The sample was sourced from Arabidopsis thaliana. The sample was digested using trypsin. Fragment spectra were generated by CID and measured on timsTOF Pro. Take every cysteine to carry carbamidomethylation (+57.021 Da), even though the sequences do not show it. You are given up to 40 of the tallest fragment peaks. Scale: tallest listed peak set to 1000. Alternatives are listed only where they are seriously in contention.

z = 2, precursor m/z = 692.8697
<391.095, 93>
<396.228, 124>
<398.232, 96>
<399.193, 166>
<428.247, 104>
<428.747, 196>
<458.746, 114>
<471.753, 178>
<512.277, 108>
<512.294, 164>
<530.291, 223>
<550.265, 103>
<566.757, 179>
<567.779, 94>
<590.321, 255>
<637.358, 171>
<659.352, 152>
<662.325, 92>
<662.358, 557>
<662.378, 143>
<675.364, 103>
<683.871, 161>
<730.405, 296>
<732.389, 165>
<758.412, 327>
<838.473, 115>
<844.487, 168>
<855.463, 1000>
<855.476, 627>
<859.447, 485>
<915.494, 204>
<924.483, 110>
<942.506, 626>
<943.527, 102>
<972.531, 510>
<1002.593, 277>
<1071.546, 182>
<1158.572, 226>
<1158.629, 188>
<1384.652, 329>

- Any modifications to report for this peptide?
  Nope.

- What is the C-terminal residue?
  Lysine, written K.

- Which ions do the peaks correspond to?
  y5 = 590.32 | y7 = 758.41 | y8 = 855.46 | y9 = 942.51 | y9^2 = 471.75 | y10 = 1071.55 | y11 = 1158.57 | b5 = 530.29 | y9-18 = 924.48 | b5-18 = 512.28 | p-18^2 = 683.87

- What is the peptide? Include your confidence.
  LLSESPPASIDQK (0.99)

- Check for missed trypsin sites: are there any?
  No site was missed.

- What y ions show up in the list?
  y5, y7, y8, y9, y10 and y11.

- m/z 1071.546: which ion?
  m/z 1071.546 corresponds to y10, i.e. the last 10 residues (ESPPASIDQK), charge 1+.

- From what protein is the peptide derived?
  Uncharacterized protein F12P21.4 (F12P21.4, Q9C756), residues 53 to 65; it is shared, with other genes numbering 5.